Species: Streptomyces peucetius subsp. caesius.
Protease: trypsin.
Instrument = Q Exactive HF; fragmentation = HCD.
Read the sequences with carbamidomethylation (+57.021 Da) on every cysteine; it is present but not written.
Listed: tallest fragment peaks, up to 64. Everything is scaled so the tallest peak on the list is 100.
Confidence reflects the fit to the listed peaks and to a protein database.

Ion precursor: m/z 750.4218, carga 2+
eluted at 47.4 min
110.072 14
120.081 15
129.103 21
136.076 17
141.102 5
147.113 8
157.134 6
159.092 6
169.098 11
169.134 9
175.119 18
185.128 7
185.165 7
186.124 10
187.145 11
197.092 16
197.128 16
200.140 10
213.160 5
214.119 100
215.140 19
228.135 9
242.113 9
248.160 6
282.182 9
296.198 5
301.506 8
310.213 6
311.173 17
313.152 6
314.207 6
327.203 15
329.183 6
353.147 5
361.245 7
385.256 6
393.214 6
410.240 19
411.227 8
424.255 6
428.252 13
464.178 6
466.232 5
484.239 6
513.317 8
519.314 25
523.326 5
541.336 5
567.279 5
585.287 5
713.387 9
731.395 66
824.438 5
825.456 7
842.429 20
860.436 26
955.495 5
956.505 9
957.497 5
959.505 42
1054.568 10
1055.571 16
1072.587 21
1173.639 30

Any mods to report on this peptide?
Modifications to report: none.

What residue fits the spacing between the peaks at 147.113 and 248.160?
They sit 101.047 apart, and that matches threonine (T) (residue mass 101.048).

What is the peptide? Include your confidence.
VNITLVEPDGTLTK (prob. 99%)

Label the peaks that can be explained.
129.103 y1-H2O, 147.113 y1, 185.165 int. LV-CO, 186.124 a2, 187.145 int. IT-CO, 197.092 b2-NH3, 197.128 int. IT-H2O, 200.140 int. NI-CO, 213.160 int. LV, 214.119 b2, 215.140 int. IT, 228.135 int. NI, 248.160 y2, 296.198 int. TLV-H2O, 311.173 int. NIT-H2O, 314.207 int. TLV, 327.203 b3, 329.183 int. NIT, 361.245 y3, 410.240 b4-H2O, 411.227 b4-NH3, 428.252 b4, 484.239 int. PDGTL, 519.314 y5, 523.326 b5-H2O, 541.336 b5, 585.287 int. PDGTLT, 713.387 y7-H2O, 731.395 y7, 842.429 y8-H2O, 860.436 y8, 959.505 y9, 1055.571 y10-NH3, 1072.587 y10, 1173.639 y11

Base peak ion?
The ion b2 gives the peak at m/z 214.119; it corresponds to the first 2 residues (VN), charge 1+.

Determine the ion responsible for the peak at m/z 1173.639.
The peak at m/z 1173.639 comes from y11, that is, the last 11 residues (TLVEPDGTLTK), charge 1+.

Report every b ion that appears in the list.
b2, b3, b4 and b5.